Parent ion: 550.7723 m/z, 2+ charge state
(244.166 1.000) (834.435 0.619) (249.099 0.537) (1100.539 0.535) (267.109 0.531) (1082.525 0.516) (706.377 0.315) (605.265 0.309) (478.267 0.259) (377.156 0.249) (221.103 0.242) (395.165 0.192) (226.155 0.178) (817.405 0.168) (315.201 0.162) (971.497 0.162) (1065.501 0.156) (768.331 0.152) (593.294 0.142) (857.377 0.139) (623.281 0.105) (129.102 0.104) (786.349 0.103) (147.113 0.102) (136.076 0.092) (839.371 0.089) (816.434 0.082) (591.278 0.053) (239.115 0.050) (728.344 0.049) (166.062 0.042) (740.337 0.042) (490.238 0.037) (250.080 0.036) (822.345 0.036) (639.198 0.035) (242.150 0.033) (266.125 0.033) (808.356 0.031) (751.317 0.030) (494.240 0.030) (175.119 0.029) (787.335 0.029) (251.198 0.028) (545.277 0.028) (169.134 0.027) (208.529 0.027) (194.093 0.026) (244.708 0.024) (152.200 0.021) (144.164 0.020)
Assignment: EHQLDYAPK
Chance of being right: 0.99
Modified residues: none; Elemental formula: C49H73N13O16; Precursor error: +0.2 ppm; Share of listed intensity explained: 81%; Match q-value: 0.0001; Neutral mass: 1099.530 Da
Identified fragments: 129.102 = y1-H2O | 136.076 = immonium Y | 147.113 = y1 | 226.155 = y2-H2O | 239.115 = a2 | 242.150 = internal QL | 244.166 = y2 | 249.099 = b2-H2O | 266.125 = internal HQ | 267.109 = b2 | 315.201 = y3 | 377.156 = b3-H2O | 395.165 = b3 | 478.267 = y4 | 490.238 = b4-H2O | 593.294 = y5 | 605.265 = b5-H2O | 623.281 = b5 | 706.377 = y6 | 768.331 = b6-H2O | 786.349 = b6 | 816.434 = y7-H2O | 817.405 = y7-NH3 | 834.435 = y7 | 839.371 = b7-H2O | 857.377 = b7 | 971.497 = y8 | 1100.539 = precursor

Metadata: Species listed for the study: Spodoptera frugiperda and Trichoplusia ni. Conditions of this sample: strain: High Five; material: cells; extract: tryptic peptides, high pH reversed-phase prefractionated; method: MaxQuant Andromeda peak list, HCD FTMS. Protease used: trypsin. Fragments with a clear isotope pattern were recalculated as singly charged ions.